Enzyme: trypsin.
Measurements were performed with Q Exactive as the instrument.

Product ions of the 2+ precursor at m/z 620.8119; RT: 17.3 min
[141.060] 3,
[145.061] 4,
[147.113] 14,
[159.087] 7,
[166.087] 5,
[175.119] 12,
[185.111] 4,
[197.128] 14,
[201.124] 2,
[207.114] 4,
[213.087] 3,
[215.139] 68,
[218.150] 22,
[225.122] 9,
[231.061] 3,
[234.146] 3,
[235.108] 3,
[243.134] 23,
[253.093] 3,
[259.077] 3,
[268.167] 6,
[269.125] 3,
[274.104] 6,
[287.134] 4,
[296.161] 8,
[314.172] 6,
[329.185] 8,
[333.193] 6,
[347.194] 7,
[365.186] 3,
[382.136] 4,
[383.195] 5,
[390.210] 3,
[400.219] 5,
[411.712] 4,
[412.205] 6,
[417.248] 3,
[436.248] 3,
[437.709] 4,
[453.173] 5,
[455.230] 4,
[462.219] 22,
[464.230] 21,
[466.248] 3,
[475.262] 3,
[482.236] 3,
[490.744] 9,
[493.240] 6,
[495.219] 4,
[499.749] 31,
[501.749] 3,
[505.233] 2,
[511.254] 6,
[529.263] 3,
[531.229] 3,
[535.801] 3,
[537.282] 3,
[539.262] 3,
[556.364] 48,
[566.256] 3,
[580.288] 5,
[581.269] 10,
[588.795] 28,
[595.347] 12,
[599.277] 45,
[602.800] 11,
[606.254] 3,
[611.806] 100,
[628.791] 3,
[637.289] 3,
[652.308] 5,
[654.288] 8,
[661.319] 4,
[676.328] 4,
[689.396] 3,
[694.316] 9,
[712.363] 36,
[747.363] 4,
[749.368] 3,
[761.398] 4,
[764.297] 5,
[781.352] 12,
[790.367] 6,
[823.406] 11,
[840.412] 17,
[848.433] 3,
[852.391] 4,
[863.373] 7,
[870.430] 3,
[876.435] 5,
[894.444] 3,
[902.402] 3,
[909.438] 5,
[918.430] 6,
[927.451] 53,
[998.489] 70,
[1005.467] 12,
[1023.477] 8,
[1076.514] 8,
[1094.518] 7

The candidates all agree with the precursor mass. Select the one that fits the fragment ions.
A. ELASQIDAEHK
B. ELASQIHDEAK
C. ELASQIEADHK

The answer is B.

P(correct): 99%
Peak identities: 147.113: y1+ | 201.124: y2-NH3+ | 215.139: a2+ | 218.150: y2+ | 225.122: b2-H2O+ | 243.134: b2+ | 253.093: int(HD) | 269.125: int(ASQ-H2O) | 287.134: int(ASQ) | 296.161: b3-H2O+ | 314.172: b3+ | 329.185: y3-H2O+ | 347.194: y3+ | 382.136: int(HDE) | 383.195: b4-H2O+ | 390.210: b7++ | 400.219: int(LASQ) | 411.712: y7-H2O++ | 412.205: y7-NH3++ | 453.173: int(HDEA) | 455.230: y8-H2O++ | 462.219: y4+ | 464.230: y8++ | 490.744: y9-H2O++ | 495.219: int(IHDE) | 499.749: y9++ | 511.254: b5-H2O+ | 529.263: b5+ | 581.269: y5-H2O+ | 599.277: y5+ | 611.806: precursor-H2O++ | 712.363: y6+ | 761.398: b7-H2O+ | 823.406: y7-NH3+ | 840.412: y7+ | 894.444: b8+ | 909.438: y8-H2O+ | 927.451: y8+ | 998.489: y9+ | 1005.467: b9-H2O+ | 1023.477: b9+ | 1076.514: b10-H2O+ | 1094.518: b10+